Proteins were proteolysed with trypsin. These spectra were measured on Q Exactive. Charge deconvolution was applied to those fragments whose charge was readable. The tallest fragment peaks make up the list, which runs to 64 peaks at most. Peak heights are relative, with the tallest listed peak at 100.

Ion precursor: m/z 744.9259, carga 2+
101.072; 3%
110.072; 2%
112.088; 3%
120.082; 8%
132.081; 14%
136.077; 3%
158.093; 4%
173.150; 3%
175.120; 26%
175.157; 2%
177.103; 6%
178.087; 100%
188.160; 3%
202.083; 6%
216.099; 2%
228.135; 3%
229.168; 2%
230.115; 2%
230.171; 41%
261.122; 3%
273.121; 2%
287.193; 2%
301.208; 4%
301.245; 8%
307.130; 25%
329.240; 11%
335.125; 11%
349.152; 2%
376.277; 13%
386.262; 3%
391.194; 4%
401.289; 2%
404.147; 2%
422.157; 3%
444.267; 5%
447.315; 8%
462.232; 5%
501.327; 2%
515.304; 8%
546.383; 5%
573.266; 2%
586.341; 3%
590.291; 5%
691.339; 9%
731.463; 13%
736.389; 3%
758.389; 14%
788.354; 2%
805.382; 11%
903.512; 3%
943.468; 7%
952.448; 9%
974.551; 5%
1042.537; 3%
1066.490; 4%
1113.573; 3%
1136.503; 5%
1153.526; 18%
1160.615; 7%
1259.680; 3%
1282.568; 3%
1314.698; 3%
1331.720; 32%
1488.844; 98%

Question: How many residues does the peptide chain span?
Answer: The peptide is 11 residues long.

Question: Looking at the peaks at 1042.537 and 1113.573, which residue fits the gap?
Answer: Gap of 71.036 observed, consistent with residue mass 71.037 for alanine (A).

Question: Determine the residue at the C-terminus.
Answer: Lysine, symbol K.

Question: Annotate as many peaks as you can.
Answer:
101.072 immonium Q
230.171 cleaved tag
301.245 a_1+
329.240 b_1+
376.277 y_1+
386.262 b_2+
447.315 y_2+
515.304 b_3+
546.383 y_3+
586.341 b_4+
731.463 y_5+
758.389 b_6+
903.512 y_7+
943.468 b_8+
974.551 y_8+
1042.537 b_9+
1113.573 b_10+
1160.615 y_10+
1488.844 prec+

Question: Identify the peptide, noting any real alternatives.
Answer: (tmt)-VGEAGDGQVAK(tmt)
Reliability: almost certain, 99%

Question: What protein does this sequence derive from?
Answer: 2-hydroxy-3-oxopropionate reductase (H16_B0941, Q0K2P2), residues 163 to 173.